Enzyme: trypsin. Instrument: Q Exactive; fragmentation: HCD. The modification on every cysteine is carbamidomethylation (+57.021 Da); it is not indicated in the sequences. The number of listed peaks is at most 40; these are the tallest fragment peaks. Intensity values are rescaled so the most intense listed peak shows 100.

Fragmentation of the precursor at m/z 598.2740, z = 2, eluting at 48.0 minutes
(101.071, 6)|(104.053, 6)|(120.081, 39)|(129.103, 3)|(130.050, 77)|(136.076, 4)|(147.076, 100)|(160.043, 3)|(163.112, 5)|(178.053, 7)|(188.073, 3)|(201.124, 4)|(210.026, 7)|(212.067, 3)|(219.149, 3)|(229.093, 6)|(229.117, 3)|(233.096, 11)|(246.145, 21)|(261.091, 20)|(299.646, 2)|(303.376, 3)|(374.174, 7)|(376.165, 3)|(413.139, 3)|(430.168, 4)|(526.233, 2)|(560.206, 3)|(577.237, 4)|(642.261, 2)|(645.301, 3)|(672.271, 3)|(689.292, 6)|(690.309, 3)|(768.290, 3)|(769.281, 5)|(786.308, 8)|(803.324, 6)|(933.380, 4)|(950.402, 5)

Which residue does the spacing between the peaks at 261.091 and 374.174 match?
For a gap of 113.083, the match is leucine or isoleucine (L/I), with residue mass 113.084.

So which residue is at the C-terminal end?
The residue is glutamine (Q).

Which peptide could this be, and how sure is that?
MELSNNNFVQ
Conf.: 0.99

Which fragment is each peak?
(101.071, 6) [imm Q]|(104.053, 6) [imm M]|(120.081, 39) [imm F]|(129.103, 3) [unknown]|(130.050, 77) [y(1)-17]|(136.076, 4) [unknown]|(147.076, 100) [y(1)]|(160.043, 3) [unknown]|(163.112, 5) [unknown]|(178.053, 7) [unknown]|(188.073, 3) [unknown]|(201.124, 4) [internal LS]|(210.026, 7) [unknown]|(212.067, 3) [unknown]|(219.149, 3) [unknown]|(229.093, 6) [internal NN]|(229.117, 3) [y(2)-17]|(233.096, 11) [a(2)]|(246.145, 21) [y(2)]|(261.091, 20) [b(2)]|(299.646, 2) [unknown]|(303.376, 3) [unknown]|(374.174, 7) [b(3)]|(376.165, 3) [unknown]|(413.139, 3) [unknown]|(430.168, 4) [internal SNNN]|(526.233, 2) [unknown]|(560.206, 3) [unknown]|(577.237, 4) [unknown]|(642.261, 2) [unknown]|(645.301, 3) [unknown]|(672.271, 3) [b(6)-17]|(689.292, 6) [b(6)]|(690.309, 3) [unknown]|(768.290, 3) [unknown]|(769.281, 5) [unknown]|(786.308, 8) [b(7)-17]|(803.324, 6) [unknown]|(933.380, 4) [b(8)-17]|(950.402, 5) [b(8)]

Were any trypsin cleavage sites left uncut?
Count: 0.

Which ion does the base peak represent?
m/z 147.076 = y(1); the last residue (Q), charge 1+.

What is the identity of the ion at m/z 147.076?
Ion: y(1). m/z: 147.076. Corresponds to the last residue (Q), charge 1+.

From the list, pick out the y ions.
y1 and y2.